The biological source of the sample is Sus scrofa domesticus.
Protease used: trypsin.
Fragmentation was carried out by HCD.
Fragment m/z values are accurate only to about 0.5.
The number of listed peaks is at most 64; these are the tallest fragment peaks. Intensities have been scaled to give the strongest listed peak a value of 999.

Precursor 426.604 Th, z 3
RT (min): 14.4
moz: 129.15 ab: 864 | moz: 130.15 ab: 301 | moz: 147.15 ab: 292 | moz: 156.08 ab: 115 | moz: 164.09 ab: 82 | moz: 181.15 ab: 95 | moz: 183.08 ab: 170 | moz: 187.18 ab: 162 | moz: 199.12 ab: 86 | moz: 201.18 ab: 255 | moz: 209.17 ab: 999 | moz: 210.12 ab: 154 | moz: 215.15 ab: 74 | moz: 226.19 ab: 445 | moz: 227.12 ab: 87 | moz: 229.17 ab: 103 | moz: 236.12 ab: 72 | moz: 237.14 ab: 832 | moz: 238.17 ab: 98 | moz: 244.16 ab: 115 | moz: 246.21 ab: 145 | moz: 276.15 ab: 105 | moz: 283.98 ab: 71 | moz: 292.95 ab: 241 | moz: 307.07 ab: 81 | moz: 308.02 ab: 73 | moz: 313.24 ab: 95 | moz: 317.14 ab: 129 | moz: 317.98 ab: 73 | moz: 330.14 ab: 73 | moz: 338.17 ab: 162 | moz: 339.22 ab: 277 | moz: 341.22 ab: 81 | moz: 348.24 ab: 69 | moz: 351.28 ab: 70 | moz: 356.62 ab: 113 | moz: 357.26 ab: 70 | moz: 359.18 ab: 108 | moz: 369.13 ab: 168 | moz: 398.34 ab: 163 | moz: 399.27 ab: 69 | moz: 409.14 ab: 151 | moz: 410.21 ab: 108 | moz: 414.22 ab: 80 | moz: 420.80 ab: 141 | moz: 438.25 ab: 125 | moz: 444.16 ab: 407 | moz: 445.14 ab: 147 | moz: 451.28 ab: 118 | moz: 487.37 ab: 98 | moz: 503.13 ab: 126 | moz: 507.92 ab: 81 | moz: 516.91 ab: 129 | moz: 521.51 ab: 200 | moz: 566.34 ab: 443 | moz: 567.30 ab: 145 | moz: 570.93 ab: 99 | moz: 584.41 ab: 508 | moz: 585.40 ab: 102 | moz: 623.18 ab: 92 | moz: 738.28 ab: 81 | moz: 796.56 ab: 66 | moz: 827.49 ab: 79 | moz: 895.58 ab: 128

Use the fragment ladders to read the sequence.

Charge 3+ and m/z 426.604 put the neutral mass of the precursor at 1276.790 Da.

y series, C-terminal residue first, counted from water plus a proton (19.018):
y1 147.15: +128.13 = K/Q
y2 246.21: +99.06 = V
y3 359.18: +112.97 = L/I
y4 487.37: +128.19 = K/Q
y5 584.41: +97.04 = P
y7 827.49: +243.08 = perhaps D + K/Q, or E + N, or G + W, or R + S (order unknown)
Final y -> MH+: 450.31 = a gap (residues unknown)

From a start of one proton (1.007), the b ions read from the N-terminal end:
b2 237.14: +236.13 = perhaps H + V (order unknown)
b3 338.17: +101.03 = T
b4 451.28: +113.11 = L/I

Putting the steps together: <gap 236.13>TL<gap 243.08>P(K/Q)LV(K/Q). This is not a full sequence. Mass does not tell L from I, so L stands for either.

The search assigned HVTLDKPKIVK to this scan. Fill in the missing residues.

236.13 Da is HV, whose residues add up to 236.127.
243.08 Da is DK, whose residues add up to 243.122.
Total: 1276.787 Da calculated, 1276.790 Da from the precursor.

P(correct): 0.99
Identified fragments:
mz,ion
129.15,y1-H2O
147.15,y1
209.17,a2
226.19,b4++
229.17,y2-NH3
237.14,b2
244.16,y4++
246.21,y2
292.95,y5++
338.17,b3
357.26,y6++
359.18,y3
414.22,y7++
420.80,prec-H2O+++
451.28,b4
487.37,y4
507.92,b9-H2O++
516.91,b9++
521.51,y9++
566.34,b5 or b10++
570.93,y10++
584.41,y5
585.40,y5 iso1
827.49,y7